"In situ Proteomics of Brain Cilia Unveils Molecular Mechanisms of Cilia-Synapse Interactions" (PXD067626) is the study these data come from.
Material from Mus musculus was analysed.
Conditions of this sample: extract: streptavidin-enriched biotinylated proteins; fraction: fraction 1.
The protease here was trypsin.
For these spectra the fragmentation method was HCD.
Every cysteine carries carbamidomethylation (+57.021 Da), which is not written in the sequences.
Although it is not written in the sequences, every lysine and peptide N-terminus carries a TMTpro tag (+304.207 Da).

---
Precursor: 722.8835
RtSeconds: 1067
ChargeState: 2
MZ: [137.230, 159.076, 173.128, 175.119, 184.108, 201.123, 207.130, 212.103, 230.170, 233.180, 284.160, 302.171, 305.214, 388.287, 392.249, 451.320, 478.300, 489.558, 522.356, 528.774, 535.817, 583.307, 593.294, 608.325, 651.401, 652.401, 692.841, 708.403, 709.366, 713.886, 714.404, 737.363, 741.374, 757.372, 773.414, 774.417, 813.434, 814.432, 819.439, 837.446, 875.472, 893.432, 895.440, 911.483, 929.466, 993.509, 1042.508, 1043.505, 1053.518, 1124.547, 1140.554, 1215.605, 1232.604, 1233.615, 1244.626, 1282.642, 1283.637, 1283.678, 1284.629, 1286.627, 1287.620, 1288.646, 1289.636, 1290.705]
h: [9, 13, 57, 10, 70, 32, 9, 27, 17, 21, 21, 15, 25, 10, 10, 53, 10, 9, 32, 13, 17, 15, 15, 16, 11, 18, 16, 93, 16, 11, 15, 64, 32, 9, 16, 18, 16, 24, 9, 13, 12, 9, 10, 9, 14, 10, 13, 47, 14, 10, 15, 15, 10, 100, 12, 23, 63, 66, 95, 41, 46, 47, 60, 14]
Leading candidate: SSEEPCK
Confidence: 0.75
Measured neutral mass: 1443.752 Da
Fragment assignments: 305.214 intact tag | 392.249 b(1) | 451.320 y(1) | 608.325 b(3) | 708.403 y(3) | 709.366 a(4) | 737.363 b(4) | 819.439 y(4)-H2O | 837.446 y(4) | 1053.518 y(6)